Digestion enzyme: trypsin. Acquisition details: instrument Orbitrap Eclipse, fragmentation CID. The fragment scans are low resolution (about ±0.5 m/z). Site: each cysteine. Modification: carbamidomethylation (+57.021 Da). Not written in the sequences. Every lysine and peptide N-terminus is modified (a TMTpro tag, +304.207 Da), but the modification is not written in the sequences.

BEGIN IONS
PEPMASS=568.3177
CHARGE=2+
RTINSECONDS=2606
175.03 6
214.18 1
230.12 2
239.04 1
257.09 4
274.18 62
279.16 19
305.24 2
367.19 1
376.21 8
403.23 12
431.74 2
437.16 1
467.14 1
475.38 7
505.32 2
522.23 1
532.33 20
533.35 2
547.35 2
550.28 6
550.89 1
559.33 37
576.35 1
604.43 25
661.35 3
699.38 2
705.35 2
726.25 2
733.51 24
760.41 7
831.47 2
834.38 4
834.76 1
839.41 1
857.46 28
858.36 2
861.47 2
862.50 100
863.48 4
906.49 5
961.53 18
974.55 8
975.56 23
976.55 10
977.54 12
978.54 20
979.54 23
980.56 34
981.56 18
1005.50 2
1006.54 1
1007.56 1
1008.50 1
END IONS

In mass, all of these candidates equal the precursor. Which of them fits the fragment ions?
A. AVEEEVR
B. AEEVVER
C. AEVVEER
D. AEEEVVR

A; AVEEEVR. Matches (b and y ions) = 12 for A, 7 for B, 7 for C and 7 for D.

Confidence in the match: very high
Marked peaks: b5 (862.50) | y2 (274.18) | precursor-H2O^2 (559.33) | b3 (604.43) | b4 (733.51) | y4 (532.33) | b6 (961.53) | y3 (403.23) | b1 (376.21) | y6 (760.41) | b2 (475.38) | y1 (175.03) | b5+i (863.48) | y2-NH3 (257.09) | y5 (661.35) | y4+i (533.35)